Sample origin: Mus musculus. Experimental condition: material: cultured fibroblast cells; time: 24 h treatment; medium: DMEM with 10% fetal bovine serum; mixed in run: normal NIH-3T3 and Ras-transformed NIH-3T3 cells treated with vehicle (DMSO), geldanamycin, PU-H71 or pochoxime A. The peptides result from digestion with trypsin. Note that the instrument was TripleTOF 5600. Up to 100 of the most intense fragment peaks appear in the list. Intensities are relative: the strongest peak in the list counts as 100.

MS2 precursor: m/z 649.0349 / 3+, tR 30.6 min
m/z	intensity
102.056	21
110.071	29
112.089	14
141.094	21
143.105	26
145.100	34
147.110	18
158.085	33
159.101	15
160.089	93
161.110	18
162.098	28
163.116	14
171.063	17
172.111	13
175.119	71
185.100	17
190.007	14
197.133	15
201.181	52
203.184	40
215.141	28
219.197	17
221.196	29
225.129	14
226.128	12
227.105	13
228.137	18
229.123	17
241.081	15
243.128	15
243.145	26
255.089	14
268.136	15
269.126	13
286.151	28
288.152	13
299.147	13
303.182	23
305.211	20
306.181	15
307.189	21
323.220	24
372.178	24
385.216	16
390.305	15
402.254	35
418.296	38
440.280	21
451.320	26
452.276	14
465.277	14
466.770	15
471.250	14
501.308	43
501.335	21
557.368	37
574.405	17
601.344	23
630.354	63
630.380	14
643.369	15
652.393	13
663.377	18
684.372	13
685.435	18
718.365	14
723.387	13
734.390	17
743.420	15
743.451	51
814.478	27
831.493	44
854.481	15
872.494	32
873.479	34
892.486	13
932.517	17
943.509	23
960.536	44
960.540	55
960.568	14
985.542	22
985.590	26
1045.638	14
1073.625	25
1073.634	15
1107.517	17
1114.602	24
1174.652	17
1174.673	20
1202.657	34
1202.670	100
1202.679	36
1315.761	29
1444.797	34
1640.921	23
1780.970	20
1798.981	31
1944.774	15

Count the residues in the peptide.
Residues: 13.

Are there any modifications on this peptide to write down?
Yes, namely an iTRAQ 8-plex tag on the N-terminus.

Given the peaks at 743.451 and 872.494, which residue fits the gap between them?
With a residue mass of 129.043, glutamate (E) matches the gap of 129.043.

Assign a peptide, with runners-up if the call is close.
[iTRAQ8plex]-IRQEEIEIEVVQR - 0.99

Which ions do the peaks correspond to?
102.056,imm(E)
175.119,y1
286.151,y2-NH3
303.182,y2
305.211,intact tag
372.178,int(EEI)
385.216,y3-NH3
390.305,a1
402.254,y3
418.296,b1
501.308,y4
557.368,b2-NH3
574.405,b2
630.354,y5
643.369,parent-NH3+++
685.435,b3-NH3
743.451,y6
814.478,b4-NH3
831.493,b4
854.481,y7-H2O
872.494,y7
943.509,b5-NH3
960.540,b5
1045.638,a6
1073.625,b6
1114.602,y9
1174.673,a7
1202.670,b7
1315.761,b8
1444.797,b9

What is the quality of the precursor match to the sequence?
We calculate m/z 649.0388, so the error is -6.1 ppm.